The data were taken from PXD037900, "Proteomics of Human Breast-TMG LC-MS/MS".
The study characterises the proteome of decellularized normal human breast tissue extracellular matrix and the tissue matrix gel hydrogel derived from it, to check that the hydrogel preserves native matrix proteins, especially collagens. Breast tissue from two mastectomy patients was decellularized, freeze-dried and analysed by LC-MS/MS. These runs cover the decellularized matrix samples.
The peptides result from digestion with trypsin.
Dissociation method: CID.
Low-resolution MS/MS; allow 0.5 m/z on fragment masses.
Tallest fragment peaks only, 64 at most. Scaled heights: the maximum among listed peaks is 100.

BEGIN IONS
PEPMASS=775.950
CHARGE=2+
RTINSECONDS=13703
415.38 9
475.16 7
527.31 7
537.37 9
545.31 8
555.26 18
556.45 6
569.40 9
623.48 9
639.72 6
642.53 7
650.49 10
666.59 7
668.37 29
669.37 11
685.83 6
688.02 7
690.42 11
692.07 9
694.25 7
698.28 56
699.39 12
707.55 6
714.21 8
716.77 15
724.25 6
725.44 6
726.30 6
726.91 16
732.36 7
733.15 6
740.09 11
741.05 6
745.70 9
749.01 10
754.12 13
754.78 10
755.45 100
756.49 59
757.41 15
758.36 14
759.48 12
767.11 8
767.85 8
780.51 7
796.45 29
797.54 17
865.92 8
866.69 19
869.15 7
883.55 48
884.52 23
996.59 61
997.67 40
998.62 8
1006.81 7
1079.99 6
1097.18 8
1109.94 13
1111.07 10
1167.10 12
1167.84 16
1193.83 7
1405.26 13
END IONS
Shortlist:
  VGPMGLLQPIADVLK: confident, 99%
PTMs: none
Bond coverage: 6 of 14
Neutral mass: 1549.885 Da
Order not fixed by the main ion series: P3-L6, P9-I10, A11-K15
Assignments: {"545.31": "y5+", "755.45": "y7+", "883.55": "y8+", "996.59": "y9+", "698.28": "y13++", "726.91": "y14++", "555.26": "b6+", "668.37": "b7+", "796.45": "b8+", "537.37": "b6-H2O+", "767.11": "precursor-H2O++", "556.45": "b6+ iso1", "669.37": "b7+ iso1", "756.49": "y7+ iso1", "797.54": "b8+ iso1", "884.52": "y8+ iso1", "997.67": "y9+ iso1"}